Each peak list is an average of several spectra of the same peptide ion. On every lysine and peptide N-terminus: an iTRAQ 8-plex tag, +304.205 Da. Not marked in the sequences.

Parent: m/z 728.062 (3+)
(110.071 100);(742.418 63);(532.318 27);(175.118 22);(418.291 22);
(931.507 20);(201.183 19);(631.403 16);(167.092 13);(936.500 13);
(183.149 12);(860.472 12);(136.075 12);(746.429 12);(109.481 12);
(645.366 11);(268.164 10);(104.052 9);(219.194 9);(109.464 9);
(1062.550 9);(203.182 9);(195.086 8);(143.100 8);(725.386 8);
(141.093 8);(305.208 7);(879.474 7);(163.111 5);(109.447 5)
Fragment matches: 104.052 = M immonium; 110.071 = H immonium; 167.092 = internal GH-CO; 175.118 = y1; 195.086 = internal GH; 268.164 = internal PLG; 305.208 = cleaved tag; 418.291 = b1; 631.403 = b3; 645.366 = y7; 725.386 = y8-NH3; 742.418 = y8; 746.429 = b4; 860.472 = b6; 879.474 = y9; 931.507 = b7; 936.500 = y10; 1062.550 = b8
Peptide call: INVN[Deamidated]GGAMAIGHPLGATGAR (confidence 99%)
Intensity explained: 73%
From protein: 3-ketoacyl-CoA thiolase 2, peroxisomal (PED1, Q56WD9)
Species: Arabidopsis thaliana
Order not shown by the fragments: N2-V3, A9-I10, L14-A19

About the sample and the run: Species sampled: Arabidopsis thaliana. Precursors were fragmented using HCD.